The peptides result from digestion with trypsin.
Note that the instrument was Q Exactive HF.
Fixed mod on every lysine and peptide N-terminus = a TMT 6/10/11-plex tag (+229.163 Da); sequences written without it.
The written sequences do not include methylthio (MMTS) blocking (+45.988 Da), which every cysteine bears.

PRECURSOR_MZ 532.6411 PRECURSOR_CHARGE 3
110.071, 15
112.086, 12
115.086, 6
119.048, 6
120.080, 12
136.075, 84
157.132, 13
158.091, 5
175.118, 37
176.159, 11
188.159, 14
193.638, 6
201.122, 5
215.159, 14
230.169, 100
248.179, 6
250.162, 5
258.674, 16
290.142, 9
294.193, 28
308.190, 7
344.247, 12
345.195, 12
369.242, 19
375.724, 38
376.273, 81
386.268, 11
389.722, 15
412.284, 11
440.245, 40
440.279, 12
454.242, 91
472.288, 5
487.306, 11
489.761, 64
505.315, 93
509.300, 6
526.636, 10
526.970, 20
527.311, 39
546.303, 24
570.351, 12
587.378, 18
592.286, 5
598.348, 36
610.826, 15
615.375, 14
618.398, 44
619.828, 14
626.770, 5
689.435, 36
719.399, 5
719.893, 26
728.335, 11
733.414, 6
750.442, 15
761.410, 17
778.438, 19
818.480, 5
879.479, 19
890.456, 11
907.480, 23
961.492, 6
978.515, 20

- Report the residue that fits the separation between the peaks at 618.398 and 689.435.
  The two peaks differ by 71.037; this matches alanine (A), residue mass 71.037.

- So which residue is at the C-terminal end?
  The residue is lysine (K).

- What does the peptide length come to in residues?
  Length: 10 residues.

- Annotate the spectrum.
  112.086 is imm R-NH3 | 136.075 is imm Y | 193.638 is b1^2+ | 230.169 is cleaved tag | 308.190 is b4^2+ | 376.273 is y1 | 386.268 is b1 | 389.722 is b5^2+ | 440.279 is b2-NH3 | 454.242 is b6^2+ | 487.306 is y2-H2O | 489.761 is b7^2+ | 505.315 is y2 | 526.636 is prec-H2O^3+ | 526.970 is prec-NH3^3+ | 527.311 is b3-NH3 | 546.303 is b8^2+ | 587.378 is a4 | 598.348 is b4-NH3 | 610.826 is b9^2+ | 615.375 is b4 | 618.398 is y3 | 689.435 is y4 | 750.442 is a5 | 761.410 is b5-NH3 | 778.438 is b5 | 818.480 is y5 | 879.479 is a6 | 890.456 is b6-NH3 | 907.480 is b6 | 961.492 is b7-NH3 | 978.515 is b7

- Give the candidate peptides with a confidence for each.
  RASAYEALEK (prob. 0.99)

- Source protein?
  Mitochondrial import receptor subunit TOM34 (Tomm34, Q9CYG7, Mus musculus), residues 91 to 100; it is shared, with other genes numbering 1.

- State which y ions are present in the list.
  y1, y2, y3, y4 and y5.

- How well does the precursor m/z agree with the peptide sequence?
  The error is -4.4 ppm, given a calculated m/z of 532.6434.